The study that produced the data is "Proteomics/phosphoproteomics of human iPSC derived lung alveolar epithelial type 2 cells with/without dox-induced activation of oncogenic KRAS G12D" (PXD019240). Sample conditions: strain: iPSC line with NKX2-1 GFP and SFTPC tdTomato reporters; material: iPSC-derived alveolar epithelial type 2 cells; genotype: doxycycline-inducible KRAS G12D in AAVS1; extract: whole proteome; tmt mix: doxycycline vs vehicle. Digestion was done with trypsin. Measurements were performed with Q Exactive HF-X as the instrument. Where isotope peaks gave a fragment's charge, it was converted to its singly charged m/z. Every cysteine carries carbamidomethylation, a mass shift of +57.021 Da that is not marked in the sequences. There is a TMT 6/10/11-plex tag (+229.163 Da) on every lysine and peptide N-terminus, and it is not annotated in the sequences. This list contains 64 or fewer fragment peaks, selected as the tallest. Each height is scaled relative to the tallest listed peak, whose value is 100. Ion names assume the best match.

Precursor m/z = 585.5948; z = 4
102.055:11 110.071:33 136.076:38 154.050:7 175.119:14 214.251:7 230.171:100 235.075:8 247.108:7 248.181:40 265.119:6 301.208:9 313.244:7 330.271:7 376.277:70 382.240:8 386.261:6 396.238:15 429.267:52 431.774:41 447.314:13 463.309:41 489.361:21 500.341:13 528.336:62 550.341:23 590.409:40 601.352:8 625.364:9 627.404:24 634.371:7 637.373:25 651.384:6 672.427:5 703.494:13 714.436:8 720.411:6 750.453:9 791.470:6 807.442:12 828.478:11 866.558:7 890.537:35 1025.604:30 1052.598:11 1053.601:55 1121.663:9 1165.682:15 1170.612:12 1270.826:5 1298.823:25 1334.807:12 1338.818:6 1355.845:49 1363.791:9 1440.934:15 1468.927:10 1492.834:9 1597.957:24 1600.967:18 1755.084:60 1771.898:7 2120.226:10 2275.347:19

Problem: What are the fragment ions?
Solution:
m/z 230.171: whole tag
m/z 301.208: b1
m/z 376.277: y1
m/z 429.267: b2
m/z 463.309: y2
m/z 500.341: a3
m/z 528.336: b3
m/z 550.341: y3
m/z 627.404: b4
m/z 637.373: y4
m/z 672.427: internal SNLK
m/z 714.436: b5
m/z 720.411: y5-CH4SO
m/z 807.442: y6-CH4SO
m/z 828.478: b6
m/z 1270.826: a8
m/z 1298.823: b8
m/z 1334.807: y9-CH4SO
m/z 1338.818: b9-NH3
m/z 1355.845: b9
m/z 1440.934: a10
m/z 1468.927: b10

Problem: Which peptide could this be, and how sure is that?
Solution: AQVVSNLKGISM[+15.9949]SSSK [0.99]

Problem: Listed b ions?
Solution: b1, b2, b3, b4, b5, b6, b8, b9 and b10.

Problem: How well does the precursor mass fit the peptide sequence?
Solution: Taking 585.5947 as the calculated m/z, the error equals +0.1 ppm.

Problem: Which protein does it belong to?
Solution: Talin-1 (TLN1, Q9Y490), residues 1299 to 1314.

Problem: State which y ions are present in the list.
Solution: y1, y2, y3 and y4.